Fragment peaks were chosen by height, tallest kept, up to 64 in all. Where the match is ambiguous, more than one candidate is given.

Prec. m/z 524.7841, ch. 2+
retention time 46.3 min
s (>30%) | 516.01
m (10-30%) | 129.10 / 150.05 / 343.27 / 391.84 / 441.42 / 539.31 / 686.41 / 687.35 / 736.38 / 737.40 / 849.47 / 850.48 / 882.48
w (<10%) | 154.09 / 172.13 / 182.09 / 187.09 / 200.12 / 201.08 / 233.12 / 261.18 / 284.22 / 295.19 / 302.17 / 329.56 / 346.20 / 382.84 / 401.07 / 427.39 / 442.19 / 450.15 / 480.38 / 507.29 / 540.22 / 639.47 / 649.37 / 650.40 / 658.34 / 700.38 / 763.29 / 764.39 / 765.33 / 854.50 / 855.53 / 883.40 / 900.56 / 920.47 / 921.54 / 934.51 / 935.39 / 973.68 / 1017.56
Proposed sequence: QALSRFPVM
P(correct): 0.99
Mods: none
Calculated mass: 1047.5535 Da
Error: +0.1 ppm
Explained intensity: 60%
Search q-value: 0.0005
Protein: Sorting nexin-9 (Snx9, Q91VH2)
Organism: Mus musculus
Precursor neutral mass: 1047.554 Da
Identified fragments:
516.01: prec-18^2+
849.47: y7
686.41: b6-17
539.31: b5-17
850.48: y7 isotope
736.38: y6
150.05: y1
687.35: b6-17 isotope
882.48: b8-17
737.40: y6 isotope
172.13: a2
182.09: b2-18
883.40: b8-17 isotope
346.20: y3
200.12: b2
920.47: y8
540.22: b5-17 isotope
649.37: y5
295.19: b3-18
921.54: y8 isotope

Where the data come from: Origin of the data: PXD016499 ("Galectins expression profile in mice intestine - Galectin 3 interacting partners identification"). Sample: Mus musculus. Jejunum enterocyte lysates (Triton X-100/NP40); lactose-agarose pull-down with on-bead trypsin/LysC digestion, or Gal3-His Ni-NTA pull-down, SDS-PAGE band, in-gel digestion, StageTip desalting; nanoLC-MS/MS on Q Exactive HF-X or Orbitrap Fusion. Sample details: strain: C57BL/6; material: jejunum enterocytes. Enzyme: trypsin. Which fragmentation method? HCD. Fragment tolerance: 0.5 m/z.